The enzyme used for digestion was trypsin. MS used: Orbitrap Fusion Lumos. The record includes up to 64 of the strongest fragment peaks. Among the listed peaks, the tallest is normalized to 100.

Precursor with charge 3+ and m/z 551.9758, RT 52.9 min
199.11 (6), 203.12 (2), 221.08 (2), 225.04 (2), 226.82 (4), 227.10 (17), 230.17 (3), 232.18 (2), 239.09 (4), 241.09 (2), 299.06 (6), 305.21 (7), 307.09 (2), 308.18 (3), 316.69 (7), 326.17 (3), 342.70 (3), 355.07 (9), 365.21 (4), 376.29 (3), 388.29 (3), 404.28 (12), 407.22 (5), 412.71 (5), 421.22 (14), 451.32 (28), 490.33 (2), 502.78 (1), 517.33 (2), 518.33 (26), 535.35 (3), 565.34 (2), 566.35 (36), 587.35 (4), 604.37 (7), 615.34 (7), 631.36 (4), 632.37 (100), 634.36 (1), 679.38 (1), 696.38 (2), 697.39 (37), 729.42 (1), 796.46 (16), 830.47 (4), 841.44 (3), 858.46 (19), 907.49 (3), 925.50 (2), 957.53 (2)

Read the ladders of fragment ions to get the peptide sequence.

At charge 3+, a precursor m/z of 551.9758 gives a neutral mass of 1652.906 Da.

Beginning at water plus a proton (19.018), read the y ions from the C-terminus:
y1 451.32: +432.30 = K(+304.21)
y2 566.35: +115.03 = D
y3 697.39: +131.04 = M
y4 796.46: +99.07 = V
y5 925.50: +129.04 = E
Intact peptide (MH+) less the final y ion: 728.41 = a gap (residues unknown)

b ladder, starting at 1.007 for a proton, read from the N-terminus:
b1 404.28: +403.27 = V with the terminal +304.21
b2 518.33: +114.05 = N
b3 632.37: +114.04 = N
b4 729.42: +97.05 = P
b5 858.46: +129.04 = E
b6 957.53: +99.07 = V
Last b -> MH+ - H2O (whole peptide): 678.37 = a gap (residues unknown)

The spectrum is assigned to (tmtpro)-VNNPEVMDK(tmtpro), calculated mass 1652.905 Da.

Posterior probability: 99%
Identified fragments: 199.11 (PE-CO internal), 227.10 (PE internal), 305.21 (tag ion), 326.17 (PEV internal), 376.29 (a(1)), 404.28 (b(1)), 451.32 (y(1)), 490.33 (a(2)), 502.78 (y(6)-H2O(2+)), 518.33 (b(2)), 566.35 (y(2)), 604.37 (a(3)), 615.34 (b(3)-NH3), 632.37 (b(3)), 679.38 (y(3)-H2O), 697.39 (y(3)), 729.42 (b(4)), 796.46 (y(4)), 830.47 (a(5)), 841.44 (b(5)-NH3), 858.46 (b(5)), 907.49 (y(5)-H2O), 925.50 (y(5)), 957.53 (b(6))